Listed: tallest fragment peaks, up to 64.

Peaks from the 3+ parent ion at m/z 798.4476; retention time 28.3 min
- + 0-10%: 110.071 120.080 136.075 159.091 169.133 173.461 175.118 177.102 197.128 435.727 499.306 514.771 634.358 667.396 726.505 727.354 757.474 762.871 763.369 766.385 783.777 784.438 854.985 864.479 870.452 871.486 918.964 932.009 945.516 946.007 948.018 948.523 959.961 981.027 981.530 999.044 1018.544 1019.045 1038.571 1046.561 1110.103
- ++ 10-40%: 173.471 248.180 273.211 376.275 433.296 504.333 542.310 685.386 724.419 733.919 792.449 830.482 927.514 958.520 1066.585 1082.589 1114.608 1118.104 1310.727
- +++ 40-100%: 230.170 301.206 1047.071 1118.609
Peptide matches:
* (tmt)-APTWLERPVGVSFGYAGK(tmt) [near certain]
Monoisotopic mass: 2392.3309 Da
Precursor mass error: -4.1 ppm
Explained intensity: 63%
Bonds covered: 13 of 17
Source protein: Protein transport protein SEC31 (CTHT_0002660, G0RZE3)
Protein positions: 365-382
Ion assignments:
mz,ion
120.080,immonium F
136.075,immonium Y
159.091,immonium W
169.133,int PV-CO
197.128,int PV
230.170,tag ion
273.211,a1
301.206,b1
376.275,y1
433.296,y2
499.306,b3
504.333,y3
542.310,b7 2+
667.396,y4
685.386,b4
724.419,y5
733.919,y12 2+
792.449,prec-H2O 3+
854.985,y14 2+
871.486,y6
927.514,b6
945.516,b15 2+
948.018,y15 2+
948.523,y15 2+ M+1
958.520,y7
981.027,b16 2+
981.530,b16 2+ M+1
1047.071,y17 2+
1066.585,b7-NH3
1114.608,y9
1310.727,y11

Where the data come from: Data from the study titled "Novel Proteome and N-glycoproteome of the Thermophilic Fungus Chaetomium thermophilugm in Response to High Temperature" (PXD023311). The sample was sourced from Thermochaetoides thermophila. Recorded for this sample: strain: CGMCC 3.17990; material: mycelium; medium: CCM medium; time: 3 days growth; temperature: 30, 50 and 55 °C mixed in one TMT set; fraction: 11. Proteins were proteolysed with trypsin. Run on Q Exactive Plus, fragmented with HCD.